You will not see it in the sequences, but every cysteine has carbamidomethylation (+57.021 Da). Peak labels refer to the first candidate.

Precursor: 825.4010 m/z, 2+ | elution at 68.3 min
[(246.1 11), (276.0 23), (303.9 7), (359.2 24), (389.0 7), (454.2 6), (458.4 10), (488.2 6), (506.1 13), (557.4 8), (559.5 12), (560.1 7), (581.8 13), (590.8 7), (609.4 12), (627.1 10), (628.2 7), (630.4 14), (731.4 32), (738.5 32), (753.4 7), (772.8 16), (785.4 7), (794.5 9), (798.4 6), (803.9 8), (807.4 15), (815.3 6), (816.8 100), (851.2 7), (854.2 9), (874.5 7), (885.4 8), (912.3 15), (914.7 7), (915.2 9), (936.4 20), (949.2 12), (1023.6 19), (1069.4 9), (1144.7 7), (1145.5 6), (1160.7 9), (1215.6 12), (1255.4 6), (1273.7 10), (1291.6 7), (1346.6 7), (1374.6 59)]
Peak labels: y2 at 276.0 | b6-H2O at 609.4 | b6 at 627.1 | b12(2+) at 630.4 | y13(2+) at 731.4 | y6 at 738.5 | y14-H2O(2+) at 772.8 | precursor-H2O(2+) at 816.8 | b9 at 912.3 | y9 at 1023.6 | y10 or b11 at 1160.7 | a13 at 1346.6 | b13 at 1374.6
ID: STTEAHGIDFTVDTR [0.99]
Formula: C69H108N20O27
Monoisotopic mass: 1648.7693 Da
Mass error: +11.0 ppm
Matched intensity: 51%
Protein's organism: Desulfococcus multivorans
Measured neutral mass: 1648.787 Da
Residues whose order the peaks leave open: S1-T2, T3-H6, G7-D9, F10-V12, T14-R15

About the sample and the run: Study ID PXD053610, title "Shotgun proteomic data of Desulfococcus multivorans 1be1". Sample origin: Desulfococcus multivorans DSM 2059. The sample: strain: 1be1 (DSM 2059); material: cells; extract: whole-cell lysate, tryptic digest (soluble proteins, shotgun). Protease for the digest: trypsin. These spectra were measured on Bruker Daltonics amaZon series. Fragment tolerance: 0.5 m/z.